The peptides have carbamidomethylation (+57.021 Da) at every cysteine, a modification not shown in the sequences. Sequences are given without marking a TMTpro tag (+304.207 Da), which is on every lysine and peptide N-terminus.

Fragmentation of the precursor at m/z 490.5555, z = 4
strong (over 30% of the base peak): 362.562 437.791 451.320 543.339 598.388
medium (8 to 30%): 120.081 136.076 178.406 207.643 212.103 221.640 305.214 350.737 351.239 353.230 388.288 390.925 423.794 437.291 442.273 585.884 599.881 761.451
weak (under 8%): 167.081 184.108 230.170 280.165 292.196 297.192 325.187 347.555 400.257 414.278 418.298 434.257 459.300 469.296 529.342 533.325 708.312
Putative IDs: {"HKPNIYFK": 0.99}
Modified residues: only the fixed ones
Chemical formula: C75[13C]21H150N16[15N]6O20
Calculated mass: 1958.1923 Da
Error: +0.3 ppm
Explained intensity: 68%
Cleavages seen: 6 of 7
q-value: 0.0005
Protein's organism: Homo sapiens
Marked peaks:
b2^2+: 437.791
y2: 598.388
y1: 451.320
b4^2+: 543.339
b4^3+: 362.562
internal PN: 212.103
y3: 761.451
imm. Y: 136.076
tag ion: 305.214
b1: 442.273
imm. F: 120.081
b1^2+: 221.640
b5^2+: 599.881
b5^3+: 400.257
internal PN-28: 184.108
internal PNI: 325.187
b2^3+: 292.196
a1: 414.278

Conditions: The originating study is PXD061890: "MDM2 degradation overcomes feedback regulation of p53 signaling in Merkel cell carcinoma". Species sampled: Homo sapiens. Proteins were cut into peptides with trypsin. Mass spectrometer: Orbitrap Fusion Lumos. Fragmentation method: HCD.